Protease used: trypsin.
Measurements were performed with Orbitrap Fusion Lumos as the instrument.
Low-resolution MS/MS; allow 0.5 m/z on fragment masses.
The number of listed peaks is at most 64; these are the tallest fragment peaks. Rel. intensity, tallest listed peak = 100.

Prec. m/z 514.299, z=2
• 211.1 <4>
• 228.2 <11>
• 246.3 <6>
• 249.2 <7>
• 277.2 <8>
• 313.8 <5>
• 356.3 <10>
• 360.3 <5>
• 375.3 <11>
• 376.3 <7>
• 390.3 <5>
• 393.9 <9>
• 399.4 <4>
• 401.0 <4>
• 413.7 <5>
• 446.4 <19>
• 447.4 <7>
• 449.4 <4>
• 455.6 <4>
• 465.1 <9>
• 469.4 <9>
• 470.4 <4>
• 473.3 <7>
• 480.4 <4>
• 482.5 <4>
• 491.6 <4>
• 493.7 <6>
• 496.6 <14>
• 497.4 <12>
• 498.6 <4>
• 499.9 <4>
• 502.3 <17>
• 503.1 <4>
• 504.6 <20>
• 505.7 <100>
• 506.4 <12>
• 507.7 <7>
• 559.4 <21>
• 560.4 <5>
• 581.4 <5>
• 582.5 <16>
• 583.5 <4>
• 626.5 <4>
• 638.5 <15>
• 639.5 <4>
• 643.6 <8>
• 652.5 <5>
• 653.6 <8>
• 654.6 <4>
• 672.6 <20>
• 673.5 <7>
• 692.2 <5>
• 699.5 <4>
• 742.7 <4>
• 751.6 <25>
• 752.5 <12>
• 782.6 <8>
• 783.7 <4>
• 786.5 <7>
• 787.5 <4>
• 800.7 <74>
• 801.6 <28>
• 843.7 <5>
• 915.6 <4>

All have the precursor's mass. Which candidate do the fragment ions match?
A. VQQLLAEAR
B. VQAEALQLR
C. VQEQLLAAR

A
Matches among the b and y ions: 14 for A, 4 for B and 6 for C.

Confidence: 0.99
Marked peaks:
prec-18^2+: 505.7
y7: 800.7
y7 M+1: 801.6
y5: 559.4
y6: 672.6
y4: 446.4
b5: 582.5
y3: 375.3
b2: 228.2
b3: 356.3
b4: 469.4
y8^2+: 465.1
b7 or y7-18: 782.6
b6: 653.6
y4 M+1: 447.4
y6 M+1: 673.5
y2: 246.3
y5 M+1: 560.4
b5 M+1: 583.5
b4 M+1: 470.4